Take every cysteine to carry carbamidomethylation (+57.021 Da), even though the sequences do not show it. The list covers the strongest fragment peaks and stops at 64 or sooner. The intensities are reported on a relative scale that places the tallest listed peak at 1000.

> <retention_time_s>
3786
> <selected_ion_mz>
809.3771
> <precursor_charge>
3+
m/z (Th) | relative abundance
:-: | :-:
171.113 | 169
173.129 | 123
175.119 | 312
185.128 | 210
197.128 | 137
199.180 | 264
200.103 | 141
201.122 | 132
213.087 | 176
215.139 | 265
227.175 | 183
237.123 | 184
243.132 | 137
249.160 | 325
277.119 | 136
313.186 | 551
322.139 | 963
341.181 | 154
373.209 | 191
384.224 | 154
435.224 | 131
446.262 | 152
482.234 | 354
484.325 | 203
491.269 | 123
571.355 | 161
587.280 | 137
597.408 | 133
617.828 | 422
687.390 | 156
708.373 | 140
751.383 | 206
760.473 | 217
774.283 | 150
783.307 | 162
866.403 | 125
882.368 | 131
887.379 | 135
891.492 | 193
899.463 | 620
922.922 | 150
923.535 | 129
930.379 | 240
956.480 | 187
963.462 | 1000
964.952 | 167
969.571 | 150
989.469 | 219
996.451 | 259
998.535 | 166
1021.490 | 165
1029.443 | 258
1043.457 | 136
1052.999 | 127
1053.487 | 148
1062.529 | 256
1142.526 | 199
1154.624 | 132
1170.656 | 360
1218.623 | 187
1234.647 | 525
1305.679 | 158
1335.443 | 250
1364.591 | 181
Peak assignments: 491.27 (y4); 751.38 (y6); 866.40 (y7); 963.46 (y8); 482.23 (y8 2+); 1062.53 (y9); 1218.62 (y11); 922.92 (y16 2+); 996.45 (y17 2+); 1053.00 (y18 2+); 322.14 (b3); 435.22 (b4); 1364.59 (b12); 201.12 (y2-NH3); 899.46 (y8-CH4SO); 998.54 (y9-CH4SO); 1154.62 (y11-CH4SO)
Ranking:
* TGYLFACEHEGVVPDIM[Oxidation]CLAK, probability 0.90
PTMs: oxidation on M17
Theoretical neutral mass: 2425.1116 Da
Mass error: -0.9 ppm
Share of listed intensity explained: 35%
Probable co-eluting peptide: AIQAPM[Oxidation]VFQAVGELK (2+), giving 185.13 (b2); 313.19 (b3); 384.22 (b4); 446.26 (y4); 891.49 (y8); 1234.65 (y11); 1305.68 (y12)

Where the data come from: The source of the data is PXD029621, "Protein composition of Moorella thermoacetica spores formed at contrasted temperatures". Biological source: Moorella thermoacetica ATCC 39073. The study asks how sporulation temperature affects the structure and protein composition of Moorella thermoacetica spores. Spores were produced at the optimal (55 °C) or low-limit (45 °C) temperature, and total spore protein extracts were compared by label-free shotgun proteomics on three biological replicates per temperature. Experimental condition: strain: ATCC 39073; material: spores; treatment: sporulation at 55 °C; medium: meat liver agar; extract: total spore protein extract. The digesting enzyme was trypsin. Instrument: Exactive Plus, HCD.